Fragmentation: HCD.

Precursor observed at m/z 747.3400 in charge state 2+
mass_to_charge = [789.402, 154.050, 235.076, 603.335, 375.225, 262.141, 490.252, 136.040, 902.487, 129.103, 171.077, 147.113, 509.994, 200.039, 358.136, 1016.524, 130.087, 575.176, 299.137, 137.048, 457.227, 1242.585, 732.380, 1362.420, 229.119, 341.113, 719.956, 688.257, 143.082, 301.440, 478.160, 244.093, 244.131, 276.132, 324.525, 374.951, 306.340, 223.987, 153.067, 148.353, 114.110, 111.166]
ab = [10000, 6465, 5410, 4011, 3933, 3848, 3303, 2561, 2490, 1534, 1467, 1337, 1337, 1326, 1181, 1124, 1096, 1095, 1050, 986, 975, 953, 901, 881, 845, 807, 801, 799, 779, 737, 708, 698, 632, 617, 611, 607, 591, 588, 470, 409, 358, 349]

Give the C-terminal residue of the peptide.
K (lysine).

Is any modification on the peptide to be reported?
Yes, the peptide bears oxidation on M2.

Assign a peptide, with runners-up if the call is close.
SM(+15.99)QDNIGELDLDK
Certainty: 90%
Alternatives: none

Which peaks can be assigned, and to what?
129.10 -> y1-H2O, 130.09 -> y1-NH3, 147.11 -> y1, 171.08 -> b2-CH4SO, 229.12 -> int. LD, 235.08 -> b2, 244.09 -> int. QD, 244.13 -> y2-H2O, 262.14 -> y2, 299.14 -> b3-CH4SO, 358.14 -> int. QDN, 375.23 -> y3, 478.16 -> b4, 490.25 -> y4, 575.18 -> b5-NH3, 603.34 -> y5, 688.26 -> b6-NH3, 732.38 -> y6, 789.40 -> y7, 902.49 -> y8, 1016.52 -> y9, 1242.59 -> y11-NH3

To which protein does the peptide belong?
KIF-binding protein (KIFBP, Q96EK5), residues 328 to 340.

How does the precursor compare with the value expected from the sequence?
The error is -4.1 ppm relative to the theoretical m/z of 747.3430.